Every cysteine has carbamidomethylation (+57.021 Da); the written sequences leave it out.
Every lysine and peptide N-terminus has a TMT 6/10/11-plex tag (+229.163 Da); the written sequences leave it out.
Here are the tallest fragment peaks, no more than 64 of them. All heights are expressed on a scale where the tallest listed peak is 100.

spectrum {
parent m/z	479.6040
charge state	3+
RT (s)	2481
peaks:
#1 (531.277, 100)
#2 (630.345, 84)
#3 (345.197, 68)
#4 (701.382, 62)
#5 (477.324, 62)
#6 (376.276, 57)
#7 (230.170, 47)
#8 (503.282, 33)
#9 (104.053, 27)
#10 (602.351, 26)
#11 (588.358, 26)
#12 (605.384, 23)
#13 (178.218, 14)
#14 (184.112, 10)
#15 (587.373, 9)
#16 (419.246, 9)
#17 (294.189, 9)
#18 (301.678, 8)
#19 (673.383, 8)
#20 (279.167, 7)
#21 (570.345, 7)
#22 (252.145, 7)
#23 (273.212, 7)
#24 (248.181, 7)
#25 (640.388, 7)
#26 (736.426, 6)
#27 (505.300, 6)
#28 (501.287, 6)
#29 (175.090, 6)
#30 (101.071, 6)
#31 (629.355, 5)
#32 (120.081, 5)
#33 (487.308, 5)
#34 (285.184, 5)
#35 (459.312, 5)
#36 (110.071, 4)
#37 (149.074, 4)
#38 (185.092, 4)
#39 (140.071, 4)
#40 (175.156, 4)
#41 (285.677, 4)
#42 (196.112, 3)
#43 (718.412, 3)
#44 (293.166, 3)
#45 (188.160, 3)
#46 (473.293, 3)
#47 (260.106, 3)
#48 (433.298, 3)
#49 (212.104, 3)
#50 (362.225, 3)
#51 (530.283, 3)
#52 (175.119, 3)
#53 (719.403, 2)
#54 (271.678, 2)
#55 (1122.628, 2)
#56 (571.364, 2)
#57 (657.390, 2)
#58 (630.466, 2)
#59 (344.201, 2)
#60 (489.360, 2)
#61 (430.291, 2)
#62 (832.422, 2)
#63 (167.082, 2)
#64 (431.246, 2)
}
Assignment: DWVAMQTK 0.99
Modified residues: only the fixed ones
Elemental formula: C59[13C]8H107N13[15N]2O17S
Matched intensity: 77%
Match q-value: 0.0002
Residues the ladder does not order: none
Fragment annotation:
| m/z | ion |
|---|---|
| 531.277 | b2 |
| 630.345 | b3 |
| 345.197 | b1 |
| 701.382 | b4 |
| 477.324 | y2 |
| 376.276 | y1 |
| 230.170 | intact tag |
| 503.282 | a2 |
| 104.053 | Imm-M |
| 602.351 | a3 |
| 588.358 | y3-NH3 |
| 605.384 | y3 |
| 587.373 | y3-H2O |
| 294.189 | y3-H2O^2 |
| 673.383 | a4 |
| 736.426 | y4 |
| 101.071 | Imm-Q |
| 459.312 | y2-H2O |
| 718.412 | y4-H2O |
| 260.106 | MQ internal |
| 719.403 | y4-NH3 |
| 832.422 | b5 |

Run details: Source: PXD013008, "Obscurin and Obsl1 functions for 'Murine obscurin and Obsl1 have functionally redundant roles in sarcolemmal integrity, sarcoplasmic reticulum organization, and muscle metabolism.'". Sample source (organism): Mus musculus. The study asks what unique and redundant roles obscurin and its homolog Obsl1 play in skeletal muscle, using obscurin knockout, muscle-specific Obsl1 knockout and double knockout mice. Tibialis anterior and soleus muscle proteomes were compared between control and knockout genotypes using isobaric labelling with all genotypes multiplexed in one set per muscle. The sample: run type: fraction series; material: soleus muscle. The proteins underwent trypsin digestion. Tandem mass spectra were obtained on LTQ Orbitrap Elite by means of HCD fragmentation.